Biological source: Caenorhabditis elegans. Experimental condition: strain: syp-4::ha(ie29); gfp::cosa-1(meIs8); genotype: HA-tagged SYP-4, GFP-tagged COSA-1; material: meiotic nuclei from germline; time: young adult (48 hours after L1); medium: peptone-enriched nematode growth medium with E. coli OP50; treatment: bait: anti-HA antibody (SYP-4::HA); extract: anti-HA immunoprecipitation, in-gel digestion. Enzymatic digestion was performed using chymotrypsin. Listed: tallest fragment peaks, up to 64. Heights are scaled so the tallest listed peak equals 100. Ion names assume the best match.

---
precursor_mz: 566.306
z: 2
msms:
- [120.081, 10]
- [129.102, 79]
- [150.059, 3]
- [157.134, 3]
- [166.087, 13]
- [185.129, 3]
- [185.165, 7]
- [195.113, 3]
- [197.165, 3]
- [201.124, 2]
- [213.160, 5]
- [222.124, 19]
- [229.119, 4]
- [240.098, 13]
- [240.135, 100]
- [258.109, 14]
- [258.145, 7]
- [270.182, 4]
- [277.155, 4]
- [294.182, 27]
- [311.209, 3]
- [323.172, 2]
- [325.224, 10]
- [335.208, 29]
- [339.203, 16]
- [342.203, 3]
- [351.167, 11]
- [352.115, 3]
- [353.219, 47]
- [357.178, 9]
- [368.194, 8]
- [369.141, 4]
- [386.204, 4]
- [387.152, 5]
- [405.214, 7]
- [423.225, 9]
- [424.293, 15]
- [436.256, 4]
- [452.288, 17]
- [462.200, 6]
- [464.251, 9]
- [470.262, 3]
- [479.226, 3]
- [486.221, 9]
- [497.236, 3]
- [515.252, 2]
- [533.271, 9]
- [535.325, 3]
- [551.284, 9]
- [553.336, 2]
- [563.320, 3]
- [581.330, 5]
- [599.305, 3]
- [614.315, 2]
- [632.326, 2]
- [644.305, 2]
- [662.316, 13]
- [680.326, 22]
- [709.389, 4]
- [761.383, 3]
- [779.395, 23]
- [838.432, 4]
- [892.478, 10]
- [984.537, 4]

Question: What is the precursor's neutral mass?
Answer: That works out to 1130.597 Da: (m/z − 1.00728) × 2.

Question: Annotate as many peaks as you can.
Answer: {"Imm-F": 120.081, "y1": 166.087, "internal IV-CO": 185.165, "internal VE-CO": 201.124, "internal IV": 213.160, "b2-H2O": 222.124, "internal VE": 229.119, "internal EQ-H2O": 240.098, "b2": 240.135, "internal EQ": 258.109, "internal EK": 258.145, "y2-NH3": 277.155, "y2": 294.182, "a3": 325.224, "b3-H2O": 335.208, "internal IVE": 342.203, "b3": 353.219, "internal VEQ": 357.178, "internal QEK-H2O": 368.194, "internal EQE-H2O": 369.141, "internal QEK": 386.204, "internal EQE": 387.152, "y3-H2O": 405.214, "y3": 423.225, "a4": 424.293, "b4": 452.288, "internal IVEQ": 470.262, "internal VEQE": 486.221, "y4-H2O": 533.271, "y4": 551.284, "a5": 553.336, "b5-H2O": 563.320, "b5": 581.330, "y5-H2O": 662.316, "y5": 680.326, "b6": 709.389, "y6-H2O": 761.383, "y6": 779.395, "b7": 838.432, "y7": 892.478}

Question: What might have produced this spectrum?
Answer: [Gln->pyro-Glu]-QKIVEQEKF, 0.99